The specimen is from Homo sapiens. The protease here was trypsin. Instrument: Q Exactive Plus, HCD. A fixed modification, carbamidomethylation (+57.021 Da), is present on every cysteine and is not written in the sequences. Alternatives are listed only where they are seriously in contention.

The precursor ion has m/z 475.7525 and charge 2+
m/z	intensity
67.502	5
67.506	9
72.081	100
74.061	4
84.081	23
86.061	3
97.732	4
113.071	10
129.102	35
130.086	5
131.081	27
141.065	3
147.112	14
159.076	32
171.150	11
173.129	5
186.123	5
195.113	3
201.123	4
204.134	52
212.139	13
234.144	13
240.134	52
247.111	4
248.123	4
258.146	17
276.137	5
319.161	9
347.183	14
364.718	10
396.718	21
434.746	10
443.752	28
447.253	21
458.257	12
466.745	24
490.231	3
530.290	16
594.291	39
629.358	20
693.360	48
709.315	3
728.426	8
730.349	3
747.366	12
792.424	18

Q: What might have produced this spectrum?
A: GTVVM[+15.9949]KDGK - almost certain, 99%

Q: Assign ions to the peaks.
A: 72.08 imm. V; 240.13 b3-H2O; 204.13 y2; 693.36 y6; 594.29 y5; 129.10 y1-H2O; 159.08 b2; 443.75 parent-CH4SO^2; 131.08 a2; 466.75 parent-H2O^2; 84.08 imm. K-NH3; 396.72 y7^2; 447.25 y4; 629.36 y6-CH4SO; 792.42 y7; 258.15 b3; 530.29 y5-CH4SO; 147.11 y1; 347.18 y6^2; 747.37 b7; 364.72 y7-CH4SO^2; 319.16 y3; 728.43 y7-CH4SO; 276.14 internal-M[+15.9949]K; 130.09 y1-NH3; 186.12 y2-H2O; 173.13 internal-TV-CO; 201.12 internal-TV; 74.06 imm. T; 247.11 internal-VM[+15.9949]; 730.35 b7-NH3; 490.23 internal-VM[+15.9949]KD; 141.07 b2-H2O

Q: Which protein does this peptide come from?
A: NAD(P) transhydrogenase, mitochondrial (NNT, Q13423), residues 425 to 433.

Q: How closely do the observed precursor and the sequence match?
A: The calculated m/z comes out at 475.7524, for an error of +0.2 ppm.

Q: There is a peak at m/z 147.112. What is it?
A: That's y1 at m/z 147.112, in other words the last residue (K), charge 1+.

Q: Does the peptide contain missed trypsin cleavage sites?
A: 1 (after K6).